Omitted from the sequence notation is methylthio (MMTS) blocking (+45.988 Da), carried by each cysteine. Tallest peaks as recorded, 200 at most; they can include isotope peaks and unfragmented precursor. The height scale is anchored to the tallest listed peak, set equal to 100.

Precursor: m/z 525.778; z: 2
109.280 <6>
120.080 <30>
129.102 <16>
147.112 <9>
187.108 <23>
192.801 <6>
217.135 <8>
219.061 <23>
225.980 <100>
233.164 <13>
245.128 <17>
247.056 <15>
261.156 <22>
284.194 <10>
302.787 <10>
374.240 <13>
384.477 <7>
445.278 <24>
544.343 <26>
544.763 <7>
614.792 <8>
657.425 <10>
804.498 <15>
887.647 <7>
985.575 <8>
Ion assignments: {"120.080": "F immonium", "129.102": "y1-H2O", "147.112": "y1", "217.135": "internal PF-CO", "219.061": "a2", "245.128": "internal PF", "247.056": "b2", "261.156": "y2", "284.194": "internal IVA", "374.240": "y3", "445.278": "y4", "544.343": "y5", "657.425": "y6", "804.498": "y7"}
Possible peptides:
- CPFIVALNK	99%
Modified residues: only the fixed ones
Elemental formula: C48H79N11O11S2
Share of listed intensity explained: 55%
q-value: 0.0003
Organism: Homo sapiens

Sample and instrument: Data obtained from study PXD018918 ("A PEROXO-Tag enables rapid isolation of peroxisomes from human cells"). Source species: Homo sapiens. The study introduces a peroxisome-targeted 3XHA epitope tag (PEROXO-Tag) and an anti-HA immunoprecipitation workflow for rapid isolation of peroxisomes from HEK293T cells, characterised by proteomics. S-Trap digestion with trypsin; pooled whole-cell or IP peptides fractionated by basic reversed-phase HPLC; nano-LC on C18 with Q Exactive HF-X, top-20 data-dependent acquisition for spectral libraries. Conditions of this sample: strain: HEK293T; material: whole-cell lysate; extract: none (whole-cell digest); pool: Control-PEROXO and HA-PEROXO cells combined, high pH fractionated. Digestion enzyme: trypsin. Instrument for these spectra: Q Exactive HF-X.